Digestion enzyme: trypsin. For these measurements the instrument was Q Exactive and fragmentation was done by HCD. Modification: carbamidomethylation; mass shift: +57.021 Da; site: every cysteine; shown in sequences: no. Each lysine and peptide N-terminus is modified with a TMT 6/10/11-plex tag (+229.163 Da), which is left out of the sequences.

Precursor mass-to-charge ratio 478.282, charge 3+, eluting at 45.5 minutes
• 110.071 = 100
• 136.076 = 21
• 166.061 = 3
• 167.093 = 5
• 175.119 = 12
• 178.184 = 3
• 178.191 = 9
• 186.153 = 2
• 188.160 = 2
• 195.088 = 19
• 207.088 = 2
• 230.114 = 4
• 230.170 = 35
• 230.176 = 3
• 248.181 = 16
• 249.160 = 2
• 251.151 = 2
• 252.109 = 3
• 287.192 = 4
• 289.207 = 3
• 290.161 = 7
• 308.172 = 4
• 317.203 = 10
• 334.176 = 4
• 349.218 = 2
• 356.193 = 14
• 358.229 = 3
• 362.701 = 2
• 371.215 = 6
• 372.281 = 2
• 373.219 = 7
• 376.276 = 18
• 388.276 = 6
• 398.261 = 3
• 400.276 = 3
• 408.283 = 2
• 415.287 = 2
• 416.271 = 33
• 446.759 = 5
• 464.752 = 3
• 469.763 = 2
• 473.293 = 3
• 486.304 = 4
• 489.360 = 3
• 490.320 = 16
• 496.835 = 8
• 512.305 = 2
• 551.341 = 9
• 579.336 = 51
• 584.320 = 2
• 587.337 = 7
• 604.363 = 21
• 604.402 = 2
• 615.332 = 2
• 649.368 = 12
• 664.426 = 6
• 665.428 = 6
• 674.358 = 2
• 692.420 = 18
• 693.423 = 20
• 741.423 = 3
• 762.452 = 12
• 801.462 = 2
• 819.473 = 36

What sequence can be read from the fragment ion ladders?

Charge 3+ and m/z 478.282 put the neutral mass of the precursor at 1431.824 Da.

y series, C-terminal end first, starting from the mass of water plus a proton (19.018):
y1 376.276: +357.258 = K(+229.16)
y2 490.320: +114.044 = N
y3 604.363: +114.043 = N
y4 741.423: +137.060 = H
Step from the last y ion to MH+: 691.41 = a gap, not read here

The b series goes from the N-terminus, and its starting value is a proton (1.007):
b1 317.203: +316.196 = S with the terminal +229.16
b2 416.271: +99.068 = V
b3 579.336: +163.065 = Y
b4 692.420: +113.084 = L/I

Match = SVYLHNNK, mass (calc.) = 1431.824 Da. Telling L from I takes more than these masses.

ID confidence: confident, 99%
Assigned peaks: 376.276 y1 | 490.320 y2 | 604.363 y3 | 741.423 y4 | 371.215 y4 2+ | 317.203 b1 | 416.271 b2 | 579.336 b3 | 692.420 b4 | 473.293 y2-NH3 | 587.337 y3-NH3 | 362.701 y4-NH3 2+ | 398.261 b2-H2O | 289.207 a1 | 388.276 a2 | 551.341 a3 | 664.426 a4 | 251.151 int LH | 252.109 int HN | 110.071 immonium H | 136.076 immonium Y | 230.170 cleaved tag